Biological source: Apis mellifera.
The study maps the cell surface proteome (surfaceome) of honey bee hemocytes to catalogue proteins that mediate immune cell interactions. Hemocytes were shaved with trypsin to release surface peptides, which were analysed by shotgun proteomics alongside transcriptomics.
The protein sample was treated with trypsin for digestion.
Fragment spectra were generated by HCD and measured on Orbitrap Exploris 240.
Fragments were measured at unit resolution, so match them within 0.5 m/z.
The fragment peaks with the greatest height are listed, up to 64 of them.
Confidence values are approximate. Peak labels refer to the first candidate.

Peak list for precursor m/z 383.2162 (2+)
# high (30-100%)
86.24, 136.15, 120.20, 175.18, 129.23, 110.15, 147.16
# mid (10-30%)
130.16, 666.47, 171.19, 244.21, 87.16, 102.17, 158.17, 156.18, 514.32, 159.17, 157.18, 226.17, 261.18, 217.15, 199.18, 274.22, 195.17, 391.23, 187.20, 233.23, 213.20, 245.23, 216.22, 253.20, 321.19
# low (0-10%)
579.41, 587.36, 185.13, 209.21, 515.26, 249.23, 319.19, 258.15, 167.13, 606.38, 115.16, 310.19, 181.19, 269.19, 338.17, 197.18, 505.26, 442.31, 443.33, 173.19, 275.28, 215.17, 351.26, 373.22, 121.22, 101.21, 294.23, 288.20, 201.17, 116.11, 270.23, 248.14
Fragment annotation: 86.24 = imm(L/I); 136.15 = imm(Y); 175.18 = y1; 666.47 = y6; 244.21 = b3; 158.17 = y1-NH3; 226.17 = b3-H2O; 187.20 = b2; 216.22 = a3; 321.19 = y2-NH3; 579.41 = y5; 338.17 = y2; 505.26 = y4-NH3
Possible identities:
  VSGAIYR (probable, 90%)
Modified residues: none | Elemental formula: C34H56N10O10 | Calculated monoisotopic mass: 764.4181 Da | Precursor error: -0.3 ppm | Share of listed intensity explained: 34% | Bond coverage: 5 of 6 | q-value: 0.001 | Protein's organism: Apis mellifera | Residues the ladder does not order: A4-I5